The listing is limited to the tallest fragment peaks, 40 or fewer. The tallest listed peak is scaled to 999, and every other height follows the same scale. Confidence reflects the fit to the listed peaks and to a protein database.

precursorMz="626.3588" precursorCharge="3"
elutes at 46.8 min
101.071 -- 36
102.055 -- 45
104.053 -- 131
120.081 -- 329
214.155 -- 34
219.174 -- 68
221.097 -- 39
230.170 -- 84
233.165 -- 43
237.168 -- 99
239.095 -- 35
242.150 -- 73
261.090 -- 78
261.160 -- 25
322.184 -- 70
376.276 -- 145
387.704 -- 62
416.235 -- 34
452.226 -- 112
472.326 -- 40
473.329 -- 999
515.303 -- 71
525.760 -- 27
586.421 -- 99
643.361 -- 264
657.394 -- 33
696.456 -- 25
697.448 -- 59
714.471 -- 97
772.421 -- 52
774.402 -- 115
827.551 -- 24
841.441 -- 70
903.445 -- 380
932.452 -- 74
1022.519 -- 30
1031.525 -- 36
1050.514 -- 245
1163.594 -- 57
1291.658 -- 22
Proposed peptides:
- [TMT6plex]-GEVQMEFIQLPK[TMT6plex]	confident
Modified residues: a TMT 6/10/11-plex tag on the N-terminus and a TMT 6/10/11-plex tag on K12
Calculated monoisotopic mass: 1876.0534 Da
Precursor mass error: +0.6 ppm
Bonds covered: 10 of 11
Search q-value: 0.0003
Protein's organism: Mus musculus
Precursor neutral mass: 1876.055 Da
Ion assignments:
- y1, 376.276
- y2, 473.329
- y2++, 237.168
- y4, 714.471
- y5, 827.551
- b2, 416.235
- b3, 515.303
- b4, 643.361
- b5, 774.402
- b6, 903.445
- b7, 1050.514
- b8, 1163.594
- b9, 1291.658
- y4-H2O, 696.456
- y4-NH3, 697.448
- a7, 1022.519
- internal-IQ-CO, 214.155
- internal-FI-CO, 233.165
- internal-IQ, 242.150
- internal-ME, 261.090
- internal-FI, 261.160
- Imm-Q, 101.071
- Imm-E, 102.055
- Imm-M, 104.053
- Imm-F, 120.081
- intact tag, 230.170

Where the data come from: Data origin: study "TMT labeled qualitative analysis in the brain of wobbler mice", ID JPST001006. The sample under study is from Mus musculus. The sample: material: brain; tmt mix: wobbler and wild type; fraction: 12. The digestion used trypsin. The experiment used Q Exactive as its mass spectrometer.